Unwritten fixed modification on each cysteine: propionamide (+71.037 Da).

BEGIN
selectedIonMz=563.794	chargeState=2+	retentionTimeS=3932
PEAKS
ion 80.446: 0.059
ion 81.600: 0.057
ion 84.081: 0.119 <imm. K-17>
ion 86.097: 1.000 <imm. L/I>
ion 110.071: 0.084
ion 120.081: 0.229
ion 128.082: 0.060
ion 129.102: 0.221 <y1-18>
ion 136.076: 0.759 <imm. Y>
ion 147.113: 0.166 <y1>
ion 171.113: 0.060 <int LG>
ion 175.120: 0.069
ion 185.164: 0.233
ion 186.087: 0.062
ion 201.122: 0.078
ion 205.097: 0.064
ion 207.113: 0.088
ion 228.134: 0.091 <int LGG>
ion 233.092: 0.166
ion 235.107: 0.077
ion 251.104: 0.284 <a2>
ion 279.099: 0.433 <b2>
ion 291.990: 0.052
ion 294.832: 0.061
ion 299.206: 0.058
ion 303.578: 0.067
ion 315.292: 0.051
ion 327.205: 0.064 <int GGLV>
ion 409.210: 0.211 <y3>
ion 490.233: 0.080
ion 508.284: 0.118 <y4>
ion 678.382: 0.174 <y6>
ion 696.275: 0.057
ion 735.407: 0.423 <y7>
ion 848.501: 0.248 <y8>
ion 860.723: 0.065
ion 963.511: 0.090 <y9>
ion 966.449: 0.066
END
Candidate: YDLGGLVM[+31.9898]VK
Confidence in the match: 90%
Mods: dioxidation on M8
Chemical formula: C50H83N11O16S
Explained intensity: 70%
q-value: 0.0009
Observed mass: 1125.573 Da
Residues whose order the peaks leave open: G5-L6, M8-V9

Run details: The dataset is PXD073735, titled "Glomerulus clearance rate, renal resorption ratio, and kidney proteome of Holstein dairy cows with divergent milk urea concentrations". The sample was prepared from Bos taurus. Experimental condition: strain: German Holstein; material: kidney cortex and medulla; medium: total mixed ration, 15% crude protein. Protease for the digest: trypsin. MS used: Q Exactive HF.